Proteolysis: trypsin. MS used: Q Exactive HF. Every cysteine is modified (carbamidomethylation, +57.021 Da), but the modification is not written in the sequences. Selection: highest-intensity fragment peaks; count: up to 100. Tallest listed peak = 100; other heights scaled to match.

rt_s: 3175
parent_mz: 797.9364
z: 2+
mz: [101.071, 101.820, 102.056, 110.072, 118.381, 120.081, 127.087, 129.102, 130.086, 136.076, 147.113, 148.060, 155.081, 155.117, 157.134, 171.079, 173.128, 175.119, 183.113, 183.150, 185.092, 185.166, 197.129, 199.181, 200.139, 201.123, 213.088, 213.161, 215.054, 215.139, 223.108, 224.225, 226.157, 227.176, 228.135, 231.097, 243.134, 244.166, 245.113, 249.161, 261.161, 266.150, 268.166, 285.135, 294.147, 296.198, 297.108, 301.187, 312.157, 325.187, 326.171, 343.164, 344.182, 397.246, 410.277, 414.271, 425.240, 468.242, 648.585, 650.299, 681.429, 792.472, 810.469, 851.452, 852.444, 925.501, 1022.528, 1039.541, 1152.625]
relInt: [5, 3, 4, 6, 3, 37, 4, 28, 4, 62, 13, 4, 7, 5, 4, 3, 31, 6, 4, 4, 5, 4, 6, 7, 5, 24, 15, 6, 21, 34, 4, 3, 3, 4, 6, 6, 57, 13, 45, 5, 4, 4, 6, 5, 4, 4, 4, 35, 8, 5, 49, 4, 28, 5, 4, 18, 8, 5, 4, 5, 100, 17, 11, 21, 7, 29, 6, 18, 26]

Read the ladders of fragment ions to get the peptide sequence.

The precursor has m/z 797.9364 and charge 2+, which gives a neutral mass of 1593.858 Da.

Stepping through the y ions from the C-terminus, beginning from water plus a proton (19.018):
y1 147.113: +128.095 = K
y2 244.166: +97.053 = P
y3 301.187: +57.021 = G
y4 414.271: +113.084 = L/I
y(n) 681.429: +267.158 = a gap of unknown composition
y(n) 810.469: +129.040 = E
y(n) 925.501: +115.032 = D
y(n) 1039.541: +114.040 = N
y(n) 1152.625: +113.084 = L/I
Difference between MH+ and the last y ion: 442.24 = a gap of unknown composition

The b series is read from the N-terminus and starts from a proton (1.007):
b2 243.134: +242.127 = perhaps E + L/I, or K + N (order unknown)
b3 344.182: +101.048 = T

Across the two ladders, b 344.182 to the complement of y 1152.625: 99.07 = V

The steps fix [242.127 Da]TVLNDE[267.158 Da]LGPK, where a mass stands for residues that they leave open. Read L as L or I.

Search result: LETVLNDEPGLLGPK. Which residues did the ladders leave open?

Gap 242.127 -> LE (242.127)
Gap 267.158 -> PGL (267.158)
The whole peptide comes to 1593.861 Da, against 1593.858 measured.

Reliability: 0.99
Matched peaks:
- 102.056: E immonium
- 127.087: internal PG-CO
- 129.102: y1-H2O
- 130.086: y1-NH3
- 147.113: y1
- 155.081: internal PG
- 173.128: internal TV-CO
- 183.113: internal TV-H2O
- 185.166: internal VL-CO
- 199.181: internal LL-CO
- 200.139: internal LN-CO
- 201.123: internal TV
- 213.088: internal ET-H2O
- 213.161: internal VL
- 215.139: a2
- 226.157: y2-H2O
- 227.176: internal LL
- 228.135: internal LN
- 231.097: internal ET
- 243.134: b2
- 244.166: y2
- 268.166: internal PGL
- 301.187: y3
- 326.171: b3-H2O
- 343.164: internal LND
- 344.182: b3
- 397.246: y4-NH3
- 414.271: y4
- 425.240: b4-H2O
- 681.429: y7
- 810.469: y8
- 925.501: y9
- 1039.541: y10
- 1152.625: y11